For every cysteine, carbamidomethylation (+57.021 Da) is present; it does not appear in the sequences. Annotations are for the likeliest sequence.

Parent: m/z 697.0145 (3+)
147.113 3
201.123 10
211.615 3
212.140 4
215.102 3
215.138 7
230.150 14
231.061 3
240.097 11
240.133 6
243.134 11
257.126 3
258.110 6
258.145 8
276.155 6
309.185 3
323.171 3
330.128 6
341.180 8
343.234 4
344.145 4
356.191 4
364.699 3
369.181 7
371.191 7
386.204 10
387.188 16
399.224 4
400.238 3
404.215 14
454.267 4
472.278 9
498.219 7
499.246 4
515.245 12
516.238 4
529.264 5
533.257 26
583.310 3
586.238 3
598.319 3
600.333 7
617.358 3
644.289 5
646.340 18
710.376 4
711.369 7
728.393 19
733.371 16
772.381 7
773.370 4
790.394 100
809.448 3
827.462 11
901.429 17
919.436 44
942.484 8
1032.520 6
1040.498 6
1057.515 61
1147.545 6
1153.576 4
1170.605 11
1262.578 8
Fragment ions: 147.113 = y1 +K, 276.155 = y2 +E, 404.215 = y3 +Q, 533.257 = y4 +E, 646.340 = y5 +L, 733.371 = y6 +S, 790.394 = y7 +G, 919.436 = y8 +E, 1032.520 = y9 +L, 1147.545 = y10 +D, 1262.578 = y11 +D, 230.150 = b2 +TK, 343.234 = b3 +L, 472.278 = b4 +E, 600.333 = b5 +Q, 728.393 = b6 +Q, 364.699 = b6++, 827.462 = b7 +V, 942.484 = b8 +D, 1057.515 = b9 +D, 529.264 = b9++, 1170.605 = b10 +L, 258.145 = y2-H2O, 386.204 = y3-H2O, 387.188 = y3-NH3, 515.245 = y4-H2O, 772.381 = y7-H2O, 773.370 = y7-NH3, 901.429 = y8-H2O, 212.140 = b2-H2O, 454.267 = b4-H2O, 583.310 = b5-NH3, 710.376 = b6-H2O, 711.369 = b6-NH3, 356.191 = b6-NH3++, 809.448 = b7-H2O, 1040.498 = b9-NH3, 1153.576 = b10-NH3, 201.123 = internal-SL, 215.102 = internal-VD, 215.138 = internal-LE-CO, 231.061 = internal-DD, 240.097 = internal-EQ-H2O, 243.134 = internal-LE, 257.126 = internal-QQ, 258.110 = internal-EQ, 330.128 = internal-VDD, 344.145 = internal-DDL, 371.191 = internal-LEQ
Shortlist:
* TKLEQQVDDLEGSLEQEK [confident]
Modifications: none; Calculated monoisotopic mass: 2088.0223 Da; Share of listed intensity explained: 90%; Backbone bonds with an ion: 16 of 17; Precursor neutral mass: 2088.022 Da; Residues whose order the peaks leave open: T1-K2

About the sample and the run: Taxon: Mus musculus. Enzymatic digestion was performed using trypsin. Tandem mass spectra were obtained on Q Exactive HF by means of HCD fragmentation.